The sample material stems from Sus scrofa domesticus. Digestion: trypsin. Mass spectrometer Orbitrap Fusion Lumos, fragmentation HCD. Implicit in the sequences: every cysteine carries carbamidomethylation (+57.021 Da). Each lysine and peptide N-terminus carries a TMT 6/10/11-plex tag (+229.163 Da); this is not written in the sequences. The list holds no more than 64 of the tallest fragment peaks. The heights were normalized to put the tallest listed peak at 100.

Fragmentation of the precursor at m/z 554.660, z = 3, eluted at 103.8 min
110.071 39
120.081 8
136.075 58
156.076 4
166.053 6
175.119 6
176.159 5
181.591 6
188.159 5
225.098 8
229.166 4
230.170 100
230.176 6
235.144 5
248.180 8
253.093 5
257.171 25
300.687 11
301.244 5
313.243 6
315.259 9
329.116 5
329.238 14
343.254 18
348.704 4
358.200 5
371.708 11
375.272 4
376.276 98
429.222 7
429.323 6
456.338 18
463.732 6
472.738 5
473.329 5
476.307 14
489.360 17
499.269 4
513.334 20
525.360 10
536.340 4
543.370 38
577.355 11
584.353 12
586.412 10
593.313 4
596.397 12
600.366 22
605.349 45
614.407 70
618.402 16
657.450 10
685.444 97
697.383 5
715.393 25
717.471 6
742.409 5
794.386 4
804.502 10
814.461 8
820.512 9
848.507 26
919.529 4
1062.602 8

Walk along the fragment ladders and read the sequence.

The neutral mass is 1660.958 Da for the 3+ precursor at m/z 554.660.

y series, read from the C-terminus, starting from water plus a proton (19.018):
y1 376.276: +357.258 = K(+229.16)
y2 513.334: +137.058 = H
y3 600.366: +87.032 = S
y4 715.393: +115.027 = D
y5 814.461: +99.068 = V
Last y -> MH+ (whole peptide): 847.50 = residues not identified by this step

b-ion series, N-terminus onward, starting at 1.007 (a proton):
b1 343.254: +342.247 = L/I with the terminal +229.16
b2 456.338: +113.084 = L/I
b3 543.370: +87.032 = S
b4 614.407: +71.037 = A
b5 685.444: +71.037 = A
b6 848.507: +163.063 = Y
b8 1062.602: +214.095 = a gap consistent with D + V
Last b ion to whole peptide (MH+, less water): 581.35 = residues not identified by this step

The peptide matched here is LLSAAYVDSHK; its mass is calculated as 1660.955 Da. These steps cannot tell L from I.

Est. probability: 0.99
Ions assigned: imm H at 110.071, imm Y at 136.075, int SH at 225.098, tag ion at 230.170, y2²⁺ at 257.171, y3²⁺ at 300.687, a1 at 315.259, b1 at 343.254, y4²⁺ at 358.200, y1 at 376.276, b2 at 456.338, y2 at 513.334, b3-H2O at 525.360, b3 at 543.370, a4 at 586.412, b4-H2O at 596.397, y3 at 600.366, b4 at 614.407, a5 at 657.450, b5 at 685.444, y4-H2O at 697.383, y4 at 715.393, y5 at 814.461, a6 at 820.512, b6 at 848.507, b8 at 1062.602